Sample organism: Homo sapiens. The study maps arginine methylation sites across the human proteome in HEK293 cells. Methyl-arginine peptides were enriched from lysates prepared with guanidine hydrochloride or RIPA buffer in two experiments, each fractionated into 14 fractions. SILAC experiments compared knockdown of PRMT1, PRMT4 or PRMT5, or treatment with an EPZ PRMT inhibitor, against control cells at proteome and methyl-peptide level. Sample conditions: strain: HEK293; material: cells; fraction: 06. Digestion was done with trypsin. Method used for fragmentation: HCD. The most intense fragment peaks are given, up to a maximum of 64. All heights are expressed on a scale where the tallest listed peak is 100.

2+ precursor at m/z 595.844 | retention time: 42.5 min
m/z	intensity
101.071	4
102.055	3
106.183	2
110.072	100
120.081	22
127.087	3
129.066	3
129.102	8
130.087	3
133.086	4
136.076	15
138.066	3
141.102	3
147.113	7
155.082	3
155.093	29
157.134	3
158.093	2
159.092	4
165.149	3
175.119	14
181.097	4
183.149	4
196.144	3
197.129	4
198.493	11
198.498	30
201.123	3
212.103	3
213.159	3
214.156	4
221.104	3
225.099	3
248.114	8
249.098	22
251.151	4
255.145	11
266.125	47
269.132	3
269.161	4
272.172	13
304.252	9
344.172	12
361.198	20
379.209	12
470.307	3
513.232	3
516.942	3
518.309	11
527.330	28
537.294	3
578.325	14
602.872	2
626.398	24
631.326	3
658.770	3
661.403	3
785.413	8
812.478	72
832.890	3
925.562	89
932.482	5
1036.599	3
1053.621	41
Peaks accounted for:
101.071  imm. Q
110.072  imm. H
158.093  y1-NH3
159.092  imm. W
175.119  y1
197.129  internal VP
248.114  b2-H2O
249.098  b2-NH3
255.145  y2-NH3
266.125  b2
272.172  y2
379.209  b3
470.307  y4
527.330  y5
626.398  y6
812.478  y7
925.562  y8
1036.599  y9-NH3
1053.621  y9
Putative peptide: HQIWVGVVPR [99%]
Modified residues: none; Calculated mass: 1189.6720 Da; Protein match: Regulator of telomere elongation helicase 1 (RTEL1, Q9NZ71); Organism: Homo sapiens; Measured neutral mass: 1189.673 Da